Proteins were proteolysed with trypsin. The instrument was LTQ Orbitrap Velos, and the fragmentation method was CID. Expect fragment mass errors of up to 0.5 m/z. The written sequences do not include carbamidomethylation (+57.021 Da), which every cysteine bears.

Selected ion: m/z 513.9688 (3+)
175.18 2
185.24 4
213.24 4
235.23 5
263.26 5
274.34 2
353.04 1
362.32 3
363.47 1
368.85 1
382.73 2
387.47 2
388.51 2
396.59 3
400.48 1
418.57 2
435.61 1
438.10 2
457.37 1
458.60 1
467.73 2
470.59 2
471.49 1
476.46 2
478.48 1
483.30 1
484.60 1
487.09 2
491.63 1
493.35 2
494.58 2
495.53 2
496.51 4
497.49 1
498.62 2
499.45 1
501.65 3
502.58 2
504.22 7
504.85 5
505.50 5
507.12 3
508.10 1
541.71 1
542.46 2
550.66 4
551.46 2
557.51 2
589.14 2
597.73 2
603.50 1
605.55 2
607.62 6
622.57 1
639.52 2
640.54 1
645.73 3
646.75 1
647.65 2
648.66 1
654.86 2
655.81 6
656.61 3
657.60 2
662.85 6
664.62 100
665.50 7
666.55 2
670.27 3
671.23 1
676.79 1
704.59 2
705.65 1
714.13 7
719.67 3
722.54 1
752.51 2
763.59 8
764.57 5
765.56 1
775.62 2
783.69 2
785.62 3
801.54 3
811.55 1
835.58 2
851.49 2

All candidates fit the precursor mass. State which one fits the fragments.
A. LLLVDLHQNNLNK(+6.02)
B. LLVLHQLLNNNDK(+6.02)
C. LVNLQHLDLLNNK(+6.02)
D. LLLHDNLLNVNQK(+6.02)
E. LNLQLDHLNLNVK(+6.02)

Answer: C
Compare the matched b and y ions: 6 for A, 9 for B, 13 for C, 3 for D and 2 for E.

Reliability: secure
Explained peaks: 185.24 (a2), 213.24 (b2), 664.62 (y11++), 714.13 (y12++)